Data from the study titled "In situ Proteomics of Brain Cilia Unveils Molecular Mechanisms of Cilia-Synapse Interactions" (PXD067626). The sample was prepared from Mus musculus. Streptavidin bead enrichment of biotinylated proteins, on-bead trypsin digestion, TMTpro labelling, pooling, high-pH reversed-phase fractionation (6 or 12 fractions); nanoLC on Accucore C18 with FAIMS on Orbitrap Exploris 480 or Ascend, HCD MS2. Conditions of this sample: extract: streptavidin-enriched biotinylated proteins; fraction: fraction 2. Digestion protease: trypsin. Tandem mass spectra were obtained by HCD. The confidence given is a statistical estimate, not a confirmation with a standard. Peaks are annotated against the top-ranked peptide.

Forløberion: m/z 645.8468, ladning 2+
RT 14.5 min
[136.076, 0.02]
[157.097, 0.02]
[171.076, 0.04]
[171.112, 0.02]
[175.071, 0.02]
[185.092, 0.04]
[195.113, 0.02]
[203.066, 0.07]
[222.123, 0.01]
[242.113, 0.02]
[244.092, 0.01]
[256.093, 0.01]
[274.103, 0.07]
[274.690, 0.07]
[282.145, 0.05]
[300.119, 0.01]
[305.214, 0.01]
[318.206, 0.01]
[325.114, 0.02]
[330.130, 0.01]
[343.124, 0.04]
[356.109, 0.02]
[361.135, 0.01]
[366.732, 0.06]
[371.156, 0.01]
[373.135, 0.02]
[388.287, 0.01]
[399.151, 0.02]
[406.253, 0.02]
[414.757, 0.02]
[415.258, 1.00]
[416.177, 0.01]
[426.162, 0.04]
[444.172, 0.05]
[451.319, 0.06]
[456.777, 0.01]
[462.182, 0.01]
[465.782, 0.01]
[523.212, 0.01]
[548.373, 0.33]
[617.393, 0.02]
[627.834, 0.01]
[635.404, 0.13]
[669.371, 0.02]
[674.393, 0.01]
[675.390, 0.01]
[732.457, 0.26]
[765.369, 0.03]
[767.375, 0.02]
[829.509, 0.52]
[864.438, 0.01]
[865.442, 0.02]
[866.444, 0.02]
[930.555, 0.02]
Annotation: {"internal PS-CO": 157.097, "a2": 175.071, "internal PS": 185.092, "internal PP": 195.113, "b2": 203.066, "b3-H2O": 256.093, "b3": 274.103, "internal PPS": 282.145, "intact tag": 305.214, "b4-H2O": 343.124, "b4": 361.135, "y5-H2O++": 406.253, "y5++": 415.258, "b5-H2O": 444.172, "y1": 451.319, "y6-H2O++": 456.777, "b5": 462.182, "y6++": 465.782, "y2": 548.373, "y3-H2O": 617.393, "y3": 635.404, "y4": 732.457, "y5": 829.509, "y6": 930.555}
Match: SDASTPPSPK(+304.21)
ID confidence: very high, 99%
Lower-ranked matches: none found
PTMs: a TMTpro tag on K10 | Chemical formula: C49[13C]7H92N12[15N]2O20 | Bonds covered: 8 of 9 | From protein: Calnexin (Canx, P35564) | Order taken from the database: S1-D2